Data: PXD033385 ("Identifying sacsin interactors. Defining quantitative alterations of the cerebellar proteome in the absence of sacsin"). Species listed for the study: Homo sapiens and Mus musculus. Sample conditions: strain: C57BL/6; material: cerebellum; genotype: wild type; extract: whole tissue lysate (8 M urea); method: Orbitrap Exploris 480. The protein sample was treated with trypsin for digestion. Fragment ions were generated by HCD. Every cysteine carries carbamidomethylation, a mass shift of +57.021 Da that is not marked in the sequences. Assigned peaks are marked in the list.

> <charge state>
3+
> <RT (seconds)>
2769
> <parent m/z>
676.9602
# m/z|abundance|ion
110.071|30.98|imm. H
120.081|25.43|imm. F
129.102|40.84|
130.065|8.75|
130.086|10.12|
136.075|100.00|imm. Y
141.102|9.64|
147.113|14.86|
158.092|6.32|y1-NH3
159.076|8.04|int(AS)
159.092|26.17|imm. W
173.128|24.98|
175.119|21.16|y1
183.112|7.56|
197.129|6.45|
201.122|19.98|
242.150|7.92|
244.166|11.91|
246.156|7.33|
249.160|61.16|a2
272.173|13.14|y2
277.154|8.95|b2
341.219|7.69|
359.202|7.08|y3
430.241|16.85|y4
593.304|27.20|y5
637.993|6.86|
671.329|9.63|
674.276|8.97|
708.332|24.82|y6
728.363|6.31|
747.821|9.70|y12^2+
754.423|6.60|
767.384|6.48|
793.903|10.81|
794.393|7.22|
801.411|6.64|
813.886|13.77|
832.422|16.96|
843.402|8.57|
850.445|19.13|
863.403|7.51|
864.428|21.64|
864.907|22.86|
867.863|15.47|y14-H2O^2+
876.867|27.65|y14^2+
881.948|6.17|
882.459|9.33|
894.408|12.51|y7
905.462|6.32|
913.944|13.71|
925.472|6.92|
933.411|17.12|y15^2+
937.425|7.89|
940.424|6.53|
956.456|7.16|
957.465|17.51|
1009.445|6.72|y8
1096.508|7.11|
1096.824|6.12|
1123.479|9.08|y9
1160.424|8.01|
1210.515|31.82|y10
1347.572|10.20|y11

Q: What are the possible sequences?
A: YIEEFHSNDWDYASPR
Conf.: 0.99
Runners-up: none close

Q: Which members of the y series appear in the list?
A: y1, y2, y3, y4, y5, y6, y7, y8, y9, y10, y11, y12, y14 and y15.

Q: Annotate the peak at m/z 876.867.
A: The peak at m/z 876.867 comes from y14^2+, that is, the last 14 residues (EEFHSNDWDYASPR), charge 2+.

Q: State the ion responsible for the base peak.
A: For m/z 136.075, the assignment is imm. Y: the immonium ion of tyrosine.